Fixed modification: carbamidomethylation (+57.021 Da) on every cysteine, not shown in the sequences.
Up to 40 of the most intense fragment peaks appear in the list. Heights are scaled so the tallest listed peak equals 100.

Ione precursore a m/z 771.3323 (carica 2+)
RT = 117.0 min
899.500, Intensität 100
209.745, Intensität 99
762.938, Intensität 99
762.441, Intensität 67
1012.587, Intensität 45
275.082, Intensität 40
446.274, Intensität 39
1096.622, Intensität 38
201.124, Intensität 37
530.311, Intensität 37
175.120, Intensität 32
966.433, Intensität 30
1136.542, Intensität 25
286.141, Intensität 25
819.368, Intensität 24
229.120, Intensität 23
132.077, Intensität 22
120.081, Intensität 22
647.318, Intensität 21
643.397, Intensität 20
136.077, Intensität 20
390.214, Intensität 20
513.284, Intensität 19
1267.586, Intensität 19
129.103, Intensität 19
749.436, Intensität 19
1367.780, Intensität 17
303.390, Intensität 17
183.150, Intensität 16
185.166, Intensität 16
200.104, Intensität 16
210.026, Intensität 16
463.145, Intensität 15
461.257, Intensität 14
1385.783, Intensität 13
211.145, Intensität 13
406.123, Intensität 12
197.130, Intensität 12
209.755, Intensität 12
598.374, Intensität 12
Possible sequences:
1) NCMGLFGN(+0.98)GAEWGK [good, 95%]
Mods: deamidation on N8 | Molecular formula: C66H96N18O21S2 | Monoisotopic mass: 1540.6439 Da | Error: +4.0 ppm | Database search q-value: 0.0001 | From protein: Probable cytochrome P450 12c1, mitochondrial (Cyp12c1, Q9VVR9) | Protein's organism: Drosophila melanogaster | Measured neutral mass: 1540.650 Da
Identified fragments: [(390.214, "y3"), (647.318, "y6"), (819.368, "y8"), (966.433, "y9"), (1136.542, "y11"), (1267.586, "y12"), (275.082, "b2"), (406.123, "b3"), (463.145, "b4"), (129.103, "y1-H2O"), (120.081, "imm F")]

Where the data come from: Sample: Drosophila melanogaster. Digestion of the proteins employed trypsin. How were the ions fragmented? By HCD.